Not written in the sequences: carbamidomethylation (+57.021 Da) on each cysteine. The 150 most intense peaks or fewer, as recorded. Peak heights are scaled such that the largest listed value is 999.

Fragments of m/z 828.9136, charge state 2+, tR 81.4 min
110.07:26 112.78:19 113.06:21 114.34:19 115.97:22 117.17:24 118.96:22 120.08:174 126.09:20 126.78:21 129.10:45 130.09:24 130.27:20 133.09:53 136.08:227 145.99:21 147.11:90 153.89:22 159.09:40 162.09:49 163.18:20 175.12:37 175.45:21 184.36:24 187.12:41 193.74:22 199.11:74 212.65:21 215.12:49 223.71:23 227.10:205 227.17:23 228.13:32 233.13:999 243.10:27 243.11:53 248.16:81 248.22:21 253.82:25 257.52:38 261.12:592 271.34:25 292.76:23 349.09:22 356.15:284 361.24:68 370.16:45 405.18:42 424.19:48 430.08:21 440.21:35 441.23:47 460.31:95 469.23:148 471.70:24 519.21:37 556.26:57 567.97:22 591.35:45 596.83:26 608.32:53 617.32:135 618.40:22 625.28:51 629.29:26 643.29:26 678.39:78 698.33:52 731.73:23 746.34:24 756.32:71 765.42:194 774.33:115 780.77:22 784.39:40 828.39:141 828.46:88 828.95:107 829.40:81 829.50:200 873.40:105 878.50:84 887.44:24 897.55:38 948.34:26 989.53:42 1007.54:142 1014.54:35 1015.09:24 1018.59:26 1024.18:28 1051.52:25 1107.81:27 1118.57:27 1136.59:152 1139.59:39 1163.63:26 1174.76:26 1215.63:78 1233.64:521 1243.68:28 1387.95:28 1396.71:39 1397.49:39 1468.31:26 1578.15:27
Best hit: (+42.01)-AFYPEEISSMVLTK
Estimated confidence: confident, 99%
PTMs: acetylation on the N-terminus
Chemical formula: C76H117N15O24S
Matched intensity: 64%
Observed mass: 1655.813 Da
Order not shown by the fragments: A1-F2
Annotation:
* 147.11 = y1+
* 248.16 = y2+
* 361.24 = y3+
* 460.31 = y4+
* 591.35 = y5+
* 678.39 = y6+
* 765.42 = y7+
* 878.50 = y8+
* 1007.54 = y9+
* 1136.59 = y10+
* 1233.64 = y11+
* 617.32 = y11++
* 1396.71 = y12+
* 261.12 = b2+
* 424.19 = b3+
* 129.10 = y1-H2O+
* 130.09 = y1-NH3+
* 989.53 = y9-H2O+
* 1118.57 = y10-H2O+
* 1215.63 = y11-H2O+
* 608.32 = y11-H2O++
* 243.11 = b2-H2O+
* 233.13 = a2+
* 199.11 = int(PE-CO)
* 227.10 = int(PE)
* 356.15 = int(PEE)
* 405.18 = int(SSMV)
* 469.23 = int(PEEI)
* 519.21 = int(YPEE)
* 556.26 = int(PEEIS)
* 643.29 = int(PEEISS)
* 120.08 = imm F
* 136.08 = imm Y

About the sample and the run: Organism(s): Homo sapiens. The sample: clinical group: histologically normal; time: adult; material: testis; extract: SDS-PAGE gel protein fractionation; method: gel fractionation, LTQ Orbitrap Elite; fraction: 10. The digest was prepared with trypsin. Dissociation method: HCD.